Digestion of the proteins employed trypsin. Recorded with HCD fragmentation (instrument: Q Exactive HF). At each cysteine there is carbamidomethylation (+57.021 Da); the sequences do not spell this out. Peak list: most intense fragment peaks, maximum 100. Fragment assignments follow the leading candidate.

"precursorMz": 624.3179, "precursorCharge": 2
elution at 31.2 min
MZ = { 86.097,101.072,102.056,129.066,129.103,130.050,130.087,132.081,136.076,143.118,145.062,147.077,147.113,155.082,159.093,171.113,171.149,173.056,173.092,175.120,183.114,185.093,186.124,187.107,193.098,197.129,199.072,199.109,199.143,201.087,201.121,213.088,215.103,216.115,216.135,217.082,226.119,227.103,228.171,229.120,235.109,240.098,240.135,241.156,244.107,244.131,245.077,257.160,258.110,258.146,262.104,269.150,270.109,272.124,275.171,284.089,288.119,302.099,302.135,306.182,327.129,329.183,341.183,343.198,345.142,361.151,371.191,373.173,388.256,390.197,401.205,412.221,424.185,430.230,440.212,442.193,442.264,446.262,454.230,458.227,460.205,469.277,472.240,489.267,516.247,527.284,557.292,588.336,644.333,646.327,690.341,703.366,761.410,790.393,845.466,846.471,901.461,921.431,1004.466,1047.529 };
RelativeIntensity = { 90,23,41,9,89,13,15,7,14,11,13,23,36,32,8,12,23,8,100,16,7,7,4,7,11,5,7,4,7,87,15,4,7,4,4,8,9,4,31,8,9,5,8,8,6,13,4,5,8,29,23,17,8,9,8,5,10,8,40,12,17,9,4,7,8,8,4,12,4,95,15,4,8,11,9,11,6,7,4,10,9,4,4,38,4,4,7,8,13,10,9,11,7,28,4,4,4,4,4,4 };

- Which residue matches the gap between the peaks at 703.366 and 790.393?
  It works out to 87.027, which fits serine (S) (residue mass 87.032).

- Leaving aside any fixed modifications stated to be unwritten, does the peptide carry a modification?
  No reportable modification.

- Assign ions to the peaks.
  * 86.10 = imm. L/I
* 101.07 = imm. Q
* 102.06 = imm. E
* 129.07 = y1-H2O+
* 130.05 = y1-NH3+
* 143.12 = GL-CO internal
* 145.06 = SG internal
* 147.08 = y1+
* 171.11 = GL internal
* 171.15 = VV-CO internal
* 173.09 = a2+
* 187.11 = DV-CO internal
* 199.07 = ES-H2O internal
* 199.14 = VV internal
* 201.09 = b2+
* 215.10 = DV internal
* 216.14 = KD-CO internal
* 217.08 = ES internal
* 228.17 = VK internal
* 240.14 = SGL-H2O internal
* 244.13 = KD internal
* 245.08 = y2-NH3+
* 258.15 = SGL internal
* 262.10 = y2+
* 270.11 = b3-H2O+
* 288.12 = b3+
* 302.14 = SDV internal
* 327.13 = b4-H2O+
* 343.20 = VKD internal
* 345.14 = b4+
* 373.17 = y3-NH3+
* 390.20 = y3+
* 401.21 = SDVV internal
* 430.23 = a5+
* 440.21 = b5-H2O+
* 442.26 = DVVK internal
* 458.23 = b5+
* 472.24 = y4-NH3+
* 489.27 = y4+
* 588.34 = y5+
* 703.37 = y6+
* 790.39 = y7+
* 1047.53 = y10+

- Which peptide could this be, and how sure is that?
  AESGLSDVVKDQ [almost certain]